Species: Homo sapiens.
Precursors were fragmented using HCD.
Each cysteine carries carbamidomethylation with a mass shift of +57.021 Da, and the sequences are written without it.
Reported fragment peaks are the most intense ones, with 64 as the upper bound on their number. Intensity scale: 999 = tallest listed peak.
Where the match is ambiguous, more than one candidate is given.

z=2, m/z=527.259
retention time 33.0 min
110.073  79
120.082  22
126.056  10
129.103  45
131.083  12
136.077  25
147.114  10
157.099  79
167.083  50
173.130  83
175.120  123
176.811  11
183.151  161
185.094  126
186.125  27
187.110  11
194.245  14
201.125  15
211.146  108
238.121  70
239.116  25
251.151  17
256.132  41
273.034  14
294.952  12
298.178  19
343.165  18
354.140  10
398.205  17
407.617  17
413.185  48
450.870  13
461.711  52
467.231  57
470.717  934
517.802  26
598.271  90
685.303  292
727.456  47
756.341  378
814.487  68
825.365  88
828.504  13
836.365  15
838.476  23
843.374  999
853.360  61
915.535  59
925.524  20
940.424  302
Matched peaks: y1 at 175.120; y3 at 467.231; y4 at 598.271; y5 at 685.303; y6 at 756.341; y7 at 843.374; y8 at 940.424; y8++ at 470.717; b2 at 211.146; b3 at 298.178; y7-H2O at 825.365; y7-H2O++ at 413.185; y8-H2O++ at 461.711; a2 at 183.151; internal PS-CO at 157.099; internal PS-H2O at 167.083; internal PS at 185.094; internal PSA-H2O at 238.121; internal PSA at 256.132; internal PSAS at 343.165; immonium Y at 136.077
Peptide call: LPSASMYER (99%)
Modifications: none
Molecular formula: C45H72N12O15S
Calculated mass: 1052.4961 Da
Intensity explained: 84%
Protein's organism: Homo sapiens
Neutral mass: 1052.503 Da
Residues the ladder does not order: Y7-E8